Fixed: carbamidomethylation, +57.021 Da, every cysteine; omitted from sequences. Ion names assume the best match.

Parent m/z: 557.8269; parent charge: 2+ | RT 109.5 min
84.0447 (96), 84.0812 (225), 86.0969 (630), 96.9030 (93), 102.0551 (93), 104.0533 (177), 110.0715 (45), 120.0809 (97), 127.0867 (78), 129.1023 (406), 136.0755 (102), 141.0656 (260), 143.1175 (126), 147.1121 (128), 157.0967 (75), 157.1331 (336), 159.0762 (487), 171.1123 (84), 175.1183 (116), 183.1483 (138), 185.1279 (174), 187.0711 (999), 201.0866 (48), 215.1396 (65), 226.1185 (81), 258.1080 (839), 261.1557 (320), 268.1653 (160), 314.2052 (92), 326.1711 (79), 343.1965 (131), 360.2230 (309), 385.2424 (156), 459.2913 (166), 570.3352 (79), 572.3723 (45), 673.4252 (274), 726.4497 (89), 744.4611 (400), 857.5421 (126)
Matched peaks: b2 (187.0711), b3 (258.1080), L/I immonium (86.0969), a2 (159.0762), y1-H2O (129.1023), y7 (744.4611), int AL-CO (157.1331), y2 (261.1557), y3 (360.2230), y6 (673.4252), K-NH3 immonium (84.0812), int AL (185.1279), y4 (459.2913), int ATLV (385.2424), y3-NH3 (343.1965), y1 (147.1121), y8 (857.5421), E-H2O immonium (84.0447), E immonium (102.0551), int TLV (314.2052), y7-H2O (726.4497), int TL (215.1396), int EA (201.0866), y5 (572.3723)
Top hit: GEALATLVVNK (confidence 0.99)
Mods: none
Molecular formula: C49H87N13O16
Matched intensity: 79%
Bond coverage: 9 of 10
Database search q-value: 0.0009
Observed mass: 1113.639 Da

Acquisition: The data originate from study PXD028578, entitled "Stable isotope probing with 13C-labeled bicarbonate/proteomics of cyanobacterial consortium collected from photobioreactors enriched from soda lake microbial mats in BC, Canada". Sample details: organism: cyanobacterial consortium (Candidatus Phormidium alkaliphilum with heterotrophic bacteria); material: cell pellet; treatment: 13C-bicarbonate (2% 13C); setting: stirred photobioreactor, 16:8 h light:dark. Protein cleavage by trypsin. The peptide ions were fragmented by HCD; the mass spectrometer was Q Exactive.